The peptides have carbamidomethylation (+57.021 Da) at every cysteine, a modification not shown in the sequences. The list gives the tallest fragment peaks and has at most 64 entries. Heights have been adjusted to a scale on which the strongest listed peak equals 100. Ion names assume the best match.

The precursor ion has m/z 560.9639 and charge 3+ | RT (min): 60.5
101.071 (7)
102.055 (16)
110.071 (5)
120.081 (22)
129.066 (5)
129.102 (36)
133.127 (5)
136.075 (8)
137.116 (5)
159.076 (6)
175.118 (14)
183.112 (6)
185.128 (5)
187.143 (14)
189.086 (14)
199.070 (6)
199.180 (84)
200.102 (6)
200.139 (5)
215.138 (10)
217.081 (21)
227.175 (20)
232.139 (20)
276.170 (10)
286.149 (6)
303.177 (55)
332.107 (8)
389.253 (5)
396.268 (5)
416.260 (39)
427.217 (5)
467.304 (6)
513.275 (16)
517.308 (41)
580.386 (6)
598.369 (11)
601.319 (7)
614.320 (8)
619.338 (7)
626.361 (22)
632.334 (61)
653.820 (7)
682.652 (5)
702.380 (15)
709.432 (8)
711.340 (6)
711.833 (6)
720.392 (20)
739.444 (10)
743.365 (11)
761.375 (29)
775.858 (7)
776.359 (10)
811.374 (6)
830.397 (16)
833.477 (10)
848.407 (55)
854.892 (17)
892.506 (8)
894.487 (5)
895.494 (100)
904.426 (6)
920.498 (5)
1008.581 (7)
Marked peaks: 101.071 [int(AG-CO)], 102.055 [Imm-E], 120.081 [Imm-F], 129.066 [int(AG)], 175.118 [y1+], 185.128 [int(LA)], 187.143 [int(LT-CO)], 189.086 [int(SE-CO)], 199.070 [int(SE-H2O)], 215.138 [int(LT)], 217.081 [int(SE)], 232.139 [y2+], 276.170 [b2+], 286.149 [y3-NH3+], 303.177 [y3+], 332.107 [int(SED)], 389.253 [b3+], 416.260 [y4+], 517.308 [y5+], 614.320 [y6-H2O+], 619.338 [b5+], 632.334 [y6+], 702.380 [b6-H2O+], 720.392 [b6+], 743.365 [y7-H2O+], 761.375 [y7+], 830.397 [y8-H2O+], 833.477 [b7+], 848.407 [y8+], 892.506 [a8+], 920.498 [b8+]
Call: FKLTETLSEDTLAGR
Confidence: 98%
Alternatives: n/a
Modifications: none; Elemental formula: C73H121N19O26; Mass error: -1.9 ppm; Intensity explained: 55%; Bonds covered: 12 of 14; Species: Homo sapiens; Residues whose order the peaks leave open: F1-K2, T4-E5

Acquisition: Sample organism: Homo sapiens. Sample conditions: extract: whole proteome; method: triplex SILAC (light/medium/heavy), basic reversed-phase fractionation, Q Exactive; silac mix: light lenalidomide 1 uM, medium lenalidomide 10 uM, heavy DMSO; fraction: 07. Proteolytic enzyme: trypsin. Fragmentation used: HCD.